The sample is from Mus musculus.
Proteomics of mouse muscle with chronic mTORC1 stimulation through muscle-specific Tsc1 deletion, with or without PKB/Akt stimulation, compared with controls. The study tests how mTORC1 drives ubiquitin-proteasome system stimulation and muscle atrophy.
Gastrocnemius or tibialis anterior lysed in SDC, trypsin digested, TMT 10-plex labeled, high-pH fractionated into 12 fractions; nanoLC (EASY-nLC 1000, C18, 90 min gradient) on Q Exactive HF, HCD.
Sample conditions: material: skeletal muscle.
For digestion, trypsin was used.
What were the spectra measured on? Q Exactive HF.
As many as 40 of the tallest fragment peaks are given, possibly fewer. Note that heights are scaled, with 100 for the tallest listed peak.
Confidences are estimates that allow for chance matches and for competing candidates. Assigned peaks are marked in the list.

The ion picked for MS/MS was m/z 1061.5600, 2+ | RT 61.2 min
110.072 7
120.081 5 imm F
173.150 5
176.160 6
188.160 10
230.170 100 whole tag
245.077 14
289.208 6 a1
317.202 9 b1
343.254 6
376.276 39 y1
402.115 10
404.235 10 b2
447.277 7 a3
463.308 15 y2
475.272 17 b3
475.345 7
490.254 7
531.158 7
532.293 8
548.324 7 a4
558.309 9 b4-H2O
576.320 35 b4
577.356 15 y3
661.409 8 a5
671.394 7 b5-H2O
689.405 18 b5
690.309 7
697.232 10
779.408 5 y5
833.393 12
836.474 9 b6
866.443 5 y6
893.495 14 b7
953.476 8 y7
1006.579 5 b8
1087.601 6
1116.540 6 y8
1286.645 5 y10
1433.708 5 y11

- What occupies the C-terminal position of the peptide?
  Lysine, i.e. K.

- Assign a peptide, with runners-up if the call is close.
  (tmt)-SSATIFGLYSSSDNSK(tmt) [almost certain]

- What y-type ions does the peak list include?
  y1, y2, y3, y5, y6, y7, y8, y10 and y11.

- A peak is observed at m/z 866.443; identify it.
  The annotation at m/z 866.443 is y6, which stands for the last 6 residues (SSDNSK), charge 1+.

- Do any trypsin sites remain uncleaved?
  Zero.

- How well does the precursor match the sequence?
  Since the calculated m/z is 1061.5571, the error works out to +2.8 ppm.